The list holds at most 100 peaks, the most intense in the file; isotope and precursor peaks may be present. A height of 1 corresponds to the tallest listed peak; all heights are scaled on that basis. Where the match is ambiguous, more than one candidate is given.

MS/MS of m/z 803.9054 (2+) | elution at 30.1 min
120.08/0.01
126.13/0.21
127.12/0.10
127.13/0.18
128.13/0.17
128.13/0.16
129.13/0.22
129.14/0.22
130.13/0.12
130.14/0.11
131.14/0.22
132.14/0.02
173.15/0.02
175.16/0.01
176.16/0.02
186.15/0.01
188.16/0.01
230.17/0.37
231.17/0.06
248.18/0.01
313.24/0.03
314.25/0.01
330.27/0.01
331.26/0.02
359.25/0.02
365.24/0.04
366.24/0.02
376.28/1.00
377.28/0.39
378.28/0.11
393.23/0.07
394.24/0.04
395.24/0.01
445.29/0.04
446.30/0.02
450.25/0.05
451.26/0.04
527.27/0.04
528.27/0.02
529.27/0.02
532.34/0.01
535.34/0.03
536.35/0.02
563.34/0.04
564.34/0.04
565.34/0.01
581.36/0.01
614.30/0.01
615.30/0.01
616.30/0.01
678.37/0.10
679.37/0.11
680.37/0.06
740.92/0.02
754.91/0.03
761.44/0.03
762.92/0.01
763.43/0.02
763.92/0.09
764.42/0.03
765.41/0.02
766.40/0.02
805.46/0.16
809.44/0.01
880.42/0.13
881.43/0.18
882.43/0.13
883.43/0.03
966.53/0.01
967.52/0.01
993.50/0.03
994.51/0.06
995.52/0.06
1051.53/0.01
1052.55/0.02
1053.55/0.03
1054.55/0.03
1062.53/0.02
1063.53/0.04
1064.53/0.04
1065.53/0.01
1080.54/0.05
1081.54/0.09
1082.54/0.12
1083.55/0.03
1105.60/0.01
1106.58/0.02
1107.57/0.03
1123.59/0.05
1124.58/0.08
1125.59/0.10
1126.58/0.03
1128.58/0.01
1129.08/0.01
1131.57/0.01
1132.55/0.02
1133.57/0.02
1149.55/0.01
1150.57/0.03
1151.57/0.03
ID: [TMT6plex]-YGLDSDLSC[Trioxidation]K[TMT6plex], 0.90
PTMs: a TMT 6/10/11-plex tag on the N-terminus, trioxidation on C9 and a TMT 6/10/11-plex tag on K10 | Chemical formula: C62[13C]8H113N13[15N]2O25S | Precursor error: +0.0 ppm | Explained intensity: 66% | Bonds covered: 8 of 9 | Neutral mass: 1605.796 Da
Interpreted peaks:
reporter	126.13
reporter	127.12
reporter	127.13
reporter	128.13
reporter	128.13
reporter	129.13
reporter	129.14
reporter	130.13
reporter	130.14
reporter	131.14
reporter isotope	132.14
whole tag	230.17
whole tag isotope	231.17
y1-NH3	359.25
a1	365.24
a1 isotope	366.24
y1	376.28
y1 isotope	377.28
y1 2nd isotope	378.28
b1	393.23
b1 isotope	394.24
b1 2nd isotope	395.24
b2	450.25
y2	527.27
y2 isotope	528.27
a3	535.34
a3 isotope	536.35
b3	563.34
y3	614.30
b4	678.37
b6	880.42
b7	993.50
a8	1052.55
a8 isotope	1053.55
a8 2nd isotope	1054.55
b8-H2O	1062.53
b8	1080.54

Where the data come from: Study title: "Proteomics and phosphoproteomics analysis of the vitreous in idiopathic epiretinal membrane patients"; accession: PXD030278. The sample under study is from Homo sapiens. Recorded for this sample: material: vitreous humor. Proteolysis was carried out with trypsin. Instrument and fragmentation method: Orbitrap Exploris 480, HCD.